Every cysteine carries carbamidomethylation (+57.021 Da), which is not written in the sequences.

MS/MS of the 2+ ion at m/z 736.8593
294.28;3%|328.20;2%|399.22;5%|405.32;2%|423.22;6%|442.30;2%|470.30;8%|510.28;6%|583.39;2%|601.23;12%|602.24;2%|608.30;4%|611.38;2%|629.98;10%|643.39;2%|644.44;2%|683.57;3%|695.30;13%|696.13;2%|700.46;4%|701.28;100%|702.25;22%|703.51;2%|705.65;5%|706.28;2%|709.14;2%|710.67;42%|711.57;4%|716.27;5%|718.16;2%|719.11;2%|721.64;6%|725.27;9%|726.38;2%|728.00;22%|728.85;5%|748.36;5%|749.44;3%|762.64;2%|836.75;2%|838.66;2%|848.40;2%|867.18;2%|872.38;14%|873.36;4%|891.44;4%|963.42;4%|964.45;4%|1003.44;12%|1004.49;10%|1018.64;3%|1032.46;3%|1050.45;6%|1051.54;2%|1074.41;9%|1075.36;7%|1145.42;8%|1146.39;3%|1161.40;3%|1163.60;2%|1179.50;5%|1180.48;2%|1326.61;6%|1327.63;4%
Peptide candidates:
* DVLAAMFNTSEFK, 0.99
Modifications: none
Chemical formula: C66H101N15O21S
Share of listed intensity explained: 41%
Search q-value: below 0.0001
Observed mass: 1471.704 Da
Residues the ladder does not order: D1-V2
Ion assignments: [(294.28, "y(2)"), (328.20, "b(3)"), (399.22, "b(4)"), (423.22, "y(3)"), (470.30, "b(5)"), (510.28, "y(4)"), (583.39, "b(6)-H2O"), (601.23, "b(6)"), (602.24, "b(6) iso1"), (611.38, "y(5)"), (629.98, "y(11)²⁺"), (725.27, "y(6)"), (726.38, "y(6) iso1"), (728.00, "p-H2O²⁺"), (748.36, "b(7)"), (749.44, "b(7) iso1"), (872.38, "y(7)"), (873.36, "y(7) iso1"), (963.42, "b(9)"), (1003.44, "y(8)"), (1032.46, "b(10)-H2O"), (1050.45, "b(10)"), (1051.54, "b(10) iso1"), (1074.41, "y(9)"), (1075.36, "y(9) iso1"), (1145.42, "y(10)"), (1146.39, "y(10) iso1"), (1179.50, "b(11)"), (1180.48, "b(11) iso1"), (1326.61, "b(12)"), (1327.63, "b(12) iso1")]

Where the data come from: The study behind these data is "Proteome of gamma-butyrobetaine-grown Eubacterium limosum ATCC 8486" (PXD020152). Sampled organism(s): Eubacterium limosum. Proteins were digested with trypsin. Note that the instrument was Orbitrap Fusion. Fragment masses are of low resolution, good to about 0.5 m/z.